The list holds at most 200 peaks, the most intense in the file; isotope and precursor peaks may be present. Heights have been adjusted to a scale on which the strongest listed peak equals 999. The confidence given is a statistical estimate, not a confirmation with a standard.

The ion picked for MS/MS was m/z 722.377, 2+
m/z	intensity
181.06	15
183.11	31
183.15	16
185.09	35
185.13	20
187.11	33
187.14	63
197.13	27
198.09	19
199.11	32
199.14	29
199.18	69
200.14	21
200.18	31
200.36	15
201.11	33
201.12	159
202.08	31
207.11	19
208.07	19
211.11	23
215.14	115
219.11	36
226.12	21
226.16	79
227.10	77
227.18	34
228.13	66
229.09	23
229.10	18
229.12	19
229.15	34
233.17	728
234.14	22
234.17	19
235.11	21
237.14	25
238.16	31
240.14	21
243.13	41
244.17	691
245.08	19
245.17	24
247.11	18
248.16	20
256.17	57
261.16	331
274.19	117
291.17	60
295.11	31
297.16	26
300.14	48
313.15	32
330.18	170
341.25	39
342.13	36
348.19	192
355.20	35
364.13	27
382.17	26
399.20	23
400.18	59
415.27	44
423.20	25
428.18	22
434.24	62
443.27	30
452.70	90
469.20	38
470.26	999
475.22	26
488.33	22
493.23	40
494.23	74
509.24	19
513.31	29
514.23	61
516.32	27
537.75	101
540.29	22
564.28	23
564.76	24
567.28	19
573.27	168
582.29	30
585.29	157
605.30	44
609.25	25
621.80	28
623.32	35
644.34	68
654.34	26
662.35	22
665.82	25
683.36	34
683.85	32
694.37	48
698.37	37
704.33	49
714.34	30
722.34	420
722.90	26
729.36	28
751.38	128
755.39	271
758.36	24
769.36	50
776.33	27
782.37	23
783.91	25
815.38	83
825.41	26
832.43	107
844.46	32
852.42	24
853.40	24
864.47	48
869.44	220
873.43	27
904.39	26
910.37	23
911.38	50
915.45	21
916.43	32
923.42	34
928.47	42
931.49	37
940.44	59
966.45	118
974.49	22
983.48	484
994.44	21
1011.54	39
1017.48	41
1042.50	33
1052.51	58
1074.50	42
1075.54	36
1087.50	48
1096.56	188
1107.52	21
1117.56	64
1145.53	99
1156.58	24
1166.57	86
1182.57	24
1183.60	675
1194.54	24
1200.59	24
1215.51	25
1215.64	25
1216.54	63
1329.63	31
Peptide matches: {"FLSLNNGIDPEPK": 0.99}
Modified residues: none; Explained intensity: 56%; Backbone bonds with an ion: 9 of 12; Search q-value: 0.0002; Species: Saccharomyces cerevisiae; Order not shown by the fragments: F1-L2, P10-E11, P12-K13
Peak labels: internal LS-H2O (183.11) | internal PE-CO (199.11) | internal LN-CO (200.14) | internal LS (201.12) | y2-H2O (226.16) | internal PE (227.10) | internal LN (228.13) | internal NN (229.09) | internal ID (229.12) | a2 (233.17) | a2 iso1 (234.17) | y2 (244.17) | y2 iso1 (245.17) | b2 (261.16) | b3-H2O (330.18) | internal DPE (342.13) | b3 (348.19) | y3-H2O (355.20) | internal LNNG (399.20) | internal NGID (400.18) | b4-H2O (443.27) | y4 (470.26) | y5-H2O (567.28) | y5 (585.29) | y6 (698.37) | b7-NH3 (729.36) | y7 (755.39) | y8-NH3 (852.42) | y8 (869.44) | y9-NH3 (966.45) | b9 (974.49) | y9 (983.48) | y10 (1096.56) | y11-NH3 (1166.57) | y11 (1183.60) | b11 (1200.59)

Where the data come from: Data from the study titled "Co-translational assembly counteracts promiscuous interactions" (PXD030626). The material is from Saccharomyces cerevisiae. Sample details: material: affinity pull-down eluate. Enzyme: trypsin. Instrument | Orbitrap Fusion Lumos. The software merged each recognised isotope cluster into one peak at charge 1.